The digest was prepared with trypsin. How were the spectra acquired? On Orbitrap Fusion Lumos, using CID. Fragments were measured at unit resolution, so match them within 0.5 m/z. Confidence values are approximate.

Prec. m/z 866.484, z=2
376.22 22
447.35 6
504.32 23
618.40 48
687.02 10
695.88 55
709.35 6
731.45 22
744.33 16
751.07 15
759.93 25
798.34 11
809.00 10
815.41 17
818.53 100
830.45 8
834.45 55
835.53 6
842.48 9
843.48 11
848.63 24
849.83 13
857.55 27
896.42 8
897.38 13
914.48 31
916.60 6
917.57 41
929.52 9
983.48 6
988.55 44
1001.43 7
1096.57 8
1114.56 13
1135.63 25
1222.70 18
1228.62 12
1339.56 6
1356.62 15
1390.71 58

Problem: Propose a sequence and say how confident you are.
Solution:
  VNQPASFAVSLNGAK[TMT6plex], high

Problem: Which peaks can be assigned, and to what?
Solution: 376.22 is y1 | 447.35 is y2 | 504.32 is y3 | 618.40 is y4 | 731.45 is y5 | 818.53 is y6 | 917.57 is y7 | 988.55 is y8 | 1135.63 is y9 | 1222.70 is y10 | 1390.71 is y12 | 695.88 is y12²⁺ | 759.93 is y13²⁺ | 744.33 is b7 | 815.41 is b8 | 914.48 is b9 | 1001.43 is b10 | 1114.56 is b11 | 1228.62 is b12 | 1356.62 is b14 | 687.02 is y12-H2O²⁺ | 751.07 is y13-H2O²⁺ | 798.34 is b8-NH3 | 896.42 is b9-H2O | 897.38 is b9-NH3 | 983.48 is b10-H2O | 1096.57 is b11-H2O | 1339.56 is b14-NH3 | 857.55 is prec-H2O²⁺